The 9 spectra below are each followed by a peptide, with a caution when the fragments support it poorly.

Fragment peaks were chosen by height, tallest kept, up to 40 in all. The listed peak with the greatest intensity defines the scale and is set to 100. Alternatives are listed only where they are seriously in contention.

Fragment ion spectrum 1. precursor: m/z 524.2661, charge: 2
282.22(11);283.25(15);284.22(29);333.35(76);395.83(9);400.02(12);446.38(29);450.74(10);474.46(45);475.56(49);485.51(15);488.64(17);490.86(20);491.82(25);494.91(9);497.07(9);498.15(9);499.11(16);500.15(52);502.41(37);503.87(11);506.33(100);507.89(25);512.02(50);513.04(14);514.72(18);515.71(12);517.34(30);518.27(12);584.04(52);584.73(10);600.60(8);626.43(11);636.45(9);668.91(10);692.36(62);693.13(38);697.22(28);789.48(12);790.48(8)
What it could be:
- EQC[Carbamidomethyl]LALGTR (0.75)
Ion assignments: {"y3": 333.35, "y5": 517.34, "y4": 446.38, "y5 isotope": 518.27, "y7++": 395.83}

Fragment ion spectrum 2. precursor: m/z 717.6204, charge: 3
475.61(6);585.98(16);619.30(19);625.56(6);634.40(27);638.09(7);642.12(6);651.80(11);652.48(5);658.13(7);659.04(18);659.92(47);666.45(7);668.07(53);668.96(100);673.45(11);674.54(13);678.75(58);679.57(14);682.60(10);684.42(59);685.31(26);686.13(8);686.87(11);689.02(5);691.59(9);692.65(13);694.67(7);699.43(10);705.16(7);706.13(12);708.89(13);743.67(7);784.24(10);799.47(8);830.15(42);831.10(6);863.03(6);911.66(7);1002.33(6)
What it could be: unidentified

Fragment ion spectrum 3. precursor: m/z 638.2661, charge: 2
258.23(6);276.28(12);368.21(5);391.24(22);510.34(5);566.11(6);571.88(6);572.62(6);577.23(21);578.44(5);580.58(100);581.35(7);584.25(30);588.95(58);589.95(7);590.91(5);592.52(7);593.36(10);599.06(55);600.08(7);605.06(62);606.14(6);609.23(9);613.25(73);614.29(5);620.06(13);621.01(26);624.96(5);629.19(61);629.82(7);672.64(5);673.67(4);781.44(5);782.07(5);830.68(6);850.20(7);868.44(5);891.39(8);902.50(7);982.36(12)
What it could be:
- QQQS[Phospho]FSVDEK (0.85)
Theoretical neutral mass: 1274.5180 Da
Stretches of unproven order: S4-F5, S6-V7, E9-K10
Ion assignments: {"precursor-H2O++": 629.19, "precursor-H3PO4++": 588.95, "y3": 391.24, "y5": 577.23, "b8-H2O": 982.36, "y2": 276.28, "y7": 891.39, "b8-H3PO4": 902.50, "y2-H2O": 258.23, "b7-NH3": 868.44, "y8++": 510.34, "b3-NH3": 368.21}

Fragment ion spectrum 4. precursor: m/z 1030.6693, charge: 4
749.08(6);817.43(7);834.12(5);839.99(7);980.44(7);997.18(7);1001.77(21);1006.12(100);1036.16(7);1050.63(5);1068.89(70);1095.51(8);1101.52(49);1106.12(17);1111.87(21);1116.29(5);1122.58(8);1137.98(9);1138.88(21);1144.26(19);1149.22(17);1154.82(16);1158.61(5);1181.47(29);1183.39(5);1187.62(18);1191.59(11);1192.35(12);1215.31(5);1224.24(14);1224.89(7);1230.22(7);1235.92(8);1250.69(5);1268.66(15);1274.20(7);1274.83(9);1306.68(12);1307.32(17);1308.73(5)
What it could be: not identified

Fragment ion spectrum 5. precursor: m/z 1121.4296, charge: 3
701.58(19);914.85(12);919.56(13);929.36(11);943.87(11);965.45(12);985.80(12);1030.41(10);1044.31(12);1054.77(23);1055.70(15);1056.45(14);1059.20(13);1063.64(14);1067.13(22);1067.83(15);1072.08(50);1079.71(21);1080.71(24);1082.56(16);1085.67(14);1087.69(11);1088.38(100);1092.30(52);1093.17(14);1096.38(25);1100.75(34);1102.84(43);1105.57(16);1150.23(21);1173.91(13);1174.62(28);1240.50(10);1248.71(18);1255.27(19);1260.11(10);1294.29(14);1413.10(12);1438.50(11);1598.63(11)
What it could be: no confident match

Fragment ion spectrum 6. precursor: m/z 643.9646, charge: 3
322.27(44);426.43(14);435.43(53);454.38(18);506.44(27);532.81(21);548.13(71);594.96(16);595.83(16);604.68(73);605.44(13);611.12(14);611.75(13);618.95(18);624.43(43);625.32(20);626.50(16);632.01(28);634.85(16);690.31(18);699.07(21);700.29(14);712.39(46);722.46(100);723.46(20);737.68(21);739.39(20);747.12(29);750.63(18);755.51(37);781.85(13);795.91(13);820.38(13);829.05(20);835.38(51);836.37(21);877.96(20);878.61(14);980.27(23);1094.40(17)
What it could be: not identified

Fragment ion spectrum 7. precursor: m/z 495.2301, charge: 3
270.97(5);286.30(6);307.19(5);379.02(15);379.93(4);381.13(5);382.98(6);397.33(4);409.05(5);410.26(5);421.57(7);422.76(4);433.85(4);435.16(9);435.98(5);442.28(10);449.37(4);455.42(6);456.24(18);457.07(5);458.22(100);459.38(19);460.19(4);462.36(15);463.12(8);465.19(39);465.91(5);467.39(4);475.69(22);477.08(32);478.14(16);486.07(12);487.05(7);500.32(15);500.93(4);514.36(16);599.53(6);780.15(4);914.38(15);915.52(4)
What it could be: unidentified

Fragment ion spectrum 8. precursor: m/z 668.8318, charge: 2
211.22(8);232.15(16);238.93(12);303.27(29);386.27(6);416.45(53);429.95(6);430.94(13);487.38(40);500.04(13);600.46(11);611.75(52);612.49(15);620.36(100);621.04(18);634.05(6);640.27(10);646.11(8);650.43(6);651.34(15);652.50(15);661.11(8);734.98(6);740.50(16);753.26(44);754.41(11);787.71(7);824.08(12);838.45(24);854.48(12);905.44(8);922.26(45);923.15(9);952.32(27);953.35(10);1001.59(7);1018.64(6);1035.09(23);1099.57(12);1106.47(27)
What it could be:
- [Acetyl]-MELPSPYSSRK (0.30)
Ion assignments: {"b3": 416.45, "b2 or y2": 303.27, "b5": 600.46, "y5": 640.27}

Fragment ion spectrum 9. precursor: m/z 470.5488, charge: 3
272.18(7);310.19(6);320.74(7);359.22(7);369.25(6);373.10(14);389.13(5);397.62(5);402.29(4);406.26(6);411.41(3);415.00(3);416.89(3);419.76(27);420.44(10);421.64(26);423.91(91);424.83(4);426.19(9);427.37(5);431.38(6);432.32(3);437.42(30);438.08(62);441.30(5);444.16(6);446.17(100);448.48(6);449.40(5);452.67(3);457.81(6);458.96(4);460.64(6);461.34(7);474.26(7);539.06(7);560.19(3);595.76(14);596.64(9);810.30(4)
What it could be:
- SRDDFRS[Phospho]PPPR (0.80)
Ion assignments: {"a4": 446.17, "b7-H3PO4++": 423.91, "precursor-H3PO4+++": 438.08, "y7-H3PO4++": 419.76, "y2": 272.18, "b3": 359.22, "b4": 474.26, "y3": 369.25}

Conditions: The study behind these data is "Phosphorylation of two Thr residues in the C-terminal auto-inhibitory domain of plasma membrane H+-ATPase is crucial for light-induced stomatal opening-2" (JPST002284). Source species: Arabidopsis thaliana. Proteolysis: trypsin. The instrument used was LTQ Orbitrap. The fragment scans are low resolution (about ±0.5 m/z).